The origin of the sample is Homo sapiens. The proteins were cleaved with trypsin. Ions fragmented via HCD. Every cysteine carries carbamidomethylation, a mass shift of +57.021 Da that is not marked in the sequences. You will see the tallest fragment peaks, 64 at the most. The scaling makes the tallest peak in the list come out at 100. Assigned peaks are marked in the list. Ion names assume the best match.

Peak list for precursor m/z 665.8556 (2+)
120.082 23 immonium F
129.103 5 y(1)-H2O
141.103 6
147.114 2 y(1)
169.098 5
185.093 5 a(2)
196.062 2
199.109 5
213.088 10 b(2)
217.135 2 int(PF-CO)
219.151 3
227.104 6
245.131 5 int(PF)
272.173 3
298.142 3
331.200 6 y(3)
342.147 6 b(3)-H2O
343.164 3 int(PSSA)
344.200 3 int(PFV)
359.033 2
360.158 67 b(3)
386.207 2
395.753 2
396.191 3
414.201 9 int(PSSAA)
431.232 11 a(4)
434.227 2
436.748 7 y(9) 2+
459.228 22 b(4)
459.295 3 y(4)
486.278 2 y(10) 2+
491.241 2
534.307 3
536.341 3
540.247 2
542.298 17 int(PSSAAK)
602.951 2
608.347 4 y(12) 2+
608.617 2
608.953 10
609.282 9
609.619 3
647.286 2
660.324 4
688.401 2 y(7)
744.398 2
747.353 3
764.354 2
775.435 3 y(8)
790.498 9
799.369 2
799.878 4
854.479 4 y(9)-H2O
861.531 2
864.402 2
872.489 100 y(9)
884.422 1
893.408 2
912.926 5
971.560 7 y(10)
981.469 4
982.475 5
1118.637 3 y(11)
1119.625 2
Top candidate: DPFVPSSAAKPSK, 0.99
Elemental formula: C60H95N15O19
Monoisotopic mass: 1329.6929 Da
Explained intensity: 72%
Protein: Epidermal growth factor receptor substrate 15-like 1 (EPS15L1, Q9UBC2)
Location: 839-851
Residues whose order the peaks leave open: S7-A9, P11-S12
Probably co-isolated: PAPEASSLEEPHSPETGEK/3 at m/z 664.65, with b(2) (169.098), y(4) (434.227), y(6) (660.324), y(7) (747.353), y(8) (884.422), y(9) (981.469)